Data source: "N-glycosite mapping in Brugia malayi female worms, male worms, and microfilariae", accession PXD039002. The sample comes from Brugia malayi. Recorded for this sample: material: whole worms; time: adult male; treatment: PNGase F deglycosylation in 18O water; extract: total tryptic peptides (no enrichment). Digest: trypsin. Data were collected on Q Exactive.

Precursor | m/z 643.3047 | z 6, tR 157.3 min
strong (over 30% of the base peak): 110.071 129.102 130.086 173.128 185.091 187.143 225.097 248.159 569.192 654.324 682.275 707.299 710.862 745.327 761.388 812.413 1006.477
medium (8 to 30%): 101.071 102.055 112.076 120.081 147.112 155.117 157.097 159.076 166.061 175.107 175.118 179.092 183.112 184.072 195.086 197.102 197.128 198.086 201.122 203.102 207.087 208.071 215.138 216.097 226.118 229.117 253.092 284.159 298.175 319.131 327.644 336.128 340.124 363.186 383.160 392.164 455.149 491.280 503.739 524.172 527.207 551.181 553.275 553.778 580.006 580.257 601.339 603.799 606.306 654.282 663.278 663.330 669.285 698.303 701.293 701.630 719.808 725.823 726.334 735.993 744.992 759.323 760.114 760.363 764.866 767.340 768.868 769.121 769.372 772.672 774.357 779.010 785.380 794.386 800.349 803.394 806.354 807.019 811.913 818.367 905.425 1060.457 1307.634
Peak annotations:
147.112 → y1+
248.159 → y2+
363.186 → y3+
491.280 → y4+
606.306 → y5+
663.330 → y6+
905.425 → y8+
1006.477 → y9+
503.739 → y9++
553.275 → y10++
603.799 → y11++
1307.634 → y12+
654.324 → y12++
710.862 → y13++
761.388 → y14++
811.913 → y15++
225.097 → b2+
340.124 → b3+
455.149 → b4+
569.192 → b5+
682.275 → b6+
392.164 → b7++
669.285 → b19+++
707.299 → b20+++
744.992 → b21+++
129.102 → y1-H2O+
130.086 → y1-NH3+
774.357 → y7-NH3+
803.394 → y15-NH3++
207.087 → b2-H2O+
551.181 → b5-H2O+
383.160 → b7-H2O++
197.102 → a2+
654.282 → a6+
159.076 → int. TG
173.128 → int. SI-CO
175.107 → int. TT-CO
183.112 → int. SI-H2O
185.091 → int. TT-H2O
187.143 → int. LT-CO
197.128 → int. LT-H2O
198.086 → int. TN-H2O
201.122 → int. SI
203.102 → int. TT
215.138 → int. LT
216.097 → int. TN
229.117 → int. ID
253.092 → int. HD
101.071 → Q immonium
102.055 → E immonium
110.071 → H immonium
745.327 → b21+++ M+1
812.413 → y15++ M+1
Ranked matches:
- SHDDNLTGGSIDTHHSTETNITTITTVTNQGDKDTK (confidence 99%)
Formula: C156H252N48O66
Theoretical neutral mass: 3853.7838 Da
Precursor mass error: +0.2 ppm
From protein: Oxidored_FMN domain-containing protein (Bm7866, A0A4E9ETA3)
Protein positions: 1101-1136